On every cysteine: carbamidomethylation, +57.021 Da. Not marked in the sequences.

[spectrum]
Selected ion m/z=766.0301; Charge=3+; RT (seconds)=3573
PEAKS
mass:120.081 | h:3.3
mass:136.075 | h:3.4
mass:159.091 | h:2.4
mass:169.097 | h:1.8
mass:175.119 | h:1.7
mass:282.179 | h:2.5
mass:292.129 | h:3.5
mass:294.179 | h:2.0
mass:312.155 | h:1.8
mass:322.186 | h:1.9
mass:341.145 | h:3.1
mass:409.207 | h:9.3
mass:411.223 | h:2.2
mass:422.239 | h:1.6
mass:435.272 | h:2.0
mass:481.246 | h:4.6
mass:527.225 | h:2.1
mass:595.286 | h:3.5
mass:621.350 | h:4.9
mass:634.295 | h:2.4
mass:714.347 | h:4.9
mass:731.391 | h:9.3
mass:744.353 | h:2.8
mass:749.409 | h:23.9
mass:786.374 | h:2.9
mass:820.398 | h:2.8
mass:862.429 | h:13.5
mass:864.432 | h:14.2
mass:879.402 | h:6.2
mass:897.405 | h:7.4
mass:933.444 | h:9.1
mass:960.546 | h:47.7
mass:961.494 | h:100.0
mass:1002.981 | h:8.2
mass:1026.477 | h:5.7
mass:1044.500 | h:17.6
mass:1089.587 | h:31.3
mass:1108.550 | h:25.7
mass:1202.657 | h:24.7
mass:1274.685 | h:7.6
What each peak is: y1+ 175.119, y2+ 322.186, y3+ 435.272, y4+ 621.350, y5+ 749.409, y6+ 864.432, y7+ 961.494, y7++ 481.246, y8+ 1108.550, y16++ 1002.981, b2+ 292.129, y14-NH3++ 897.405, PPV internal 294.179, PVD internal 312.155, PDQ internal 341.145, PPVD internal 409.207, QPPV internal 422.239, PDQW internal 527.225, PPVDW internal 595.286, imm(F) 120.081, imm(Y) 136.075, imm(W) 159.091
Proposed peptide: YQPPVDWSSQFPDQWIFR
Confidence in the match: 0.99
Mods: none
Calculated mass: 2295.0749 Da
Precursor mass error: -2.8 ppm
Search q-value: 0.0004
Protein match: PI31 proteasome regulator N-terminal domain-containing protein (PPAR00522_LOCUS721, A0A7S0Y9I7)
Protein positions: 55-72
Order not fixed by the main ion series: Y1-Q2, P3-Q10

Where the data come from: Species: Polytomella sp. SAG 198.80. Proteins were digested with trypsin. Mass spectrometer: Q Exactive HF.